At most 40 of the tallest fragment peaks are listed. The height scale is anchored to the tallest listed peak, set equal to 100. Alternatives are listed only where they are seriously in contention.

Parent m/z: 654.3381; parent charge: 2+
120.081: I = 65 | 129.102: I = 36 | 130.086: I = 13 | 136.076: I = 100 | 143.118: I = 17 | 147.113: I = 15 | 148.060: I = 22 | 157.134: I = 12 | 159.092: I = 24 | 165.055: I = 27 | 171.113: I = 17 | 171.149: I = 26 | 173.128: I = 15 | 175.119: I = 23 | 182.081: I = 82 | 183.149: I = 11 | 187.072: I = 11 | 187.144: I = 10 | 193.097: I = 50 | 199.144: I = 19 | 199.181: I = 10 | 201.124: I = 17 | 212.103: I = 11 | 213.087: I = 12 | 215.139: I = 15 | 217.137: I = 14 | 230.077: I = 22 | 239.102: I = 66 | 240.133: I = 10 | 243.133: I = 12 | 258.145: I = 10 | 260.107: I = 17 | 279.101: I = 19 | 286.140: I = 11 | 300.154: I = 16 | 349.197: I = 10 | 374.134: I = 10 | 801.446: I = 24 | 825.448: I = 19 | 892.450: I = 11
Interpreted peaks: 182.081 (y1), 239.102 (y2), 199.144 (b2), 825.448 (b8), 171.149 (a2), 286.140 (int(VGE)), 300.154 (int(GEL)), 136.076 (Imm-Y)
Best match: VVGELAQQMIGY (confidence 0.75); alternatively other (confidence 0.25)
Precursor neutral mass: 1306.662 Da

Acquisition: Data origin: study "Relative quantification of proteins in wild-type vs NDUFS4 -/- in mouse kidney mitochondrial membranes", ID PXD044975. Taxon: Mus musculus. Recorded for this sample: material: kidney mitochondrial membranes; genotype: wild type; health: healthy; time: age 4-5 weeks. The protein sample was treated with trypsin for digestion. The mass spectrometer used was Q Exactive HF, with HCD as the fragmentation method.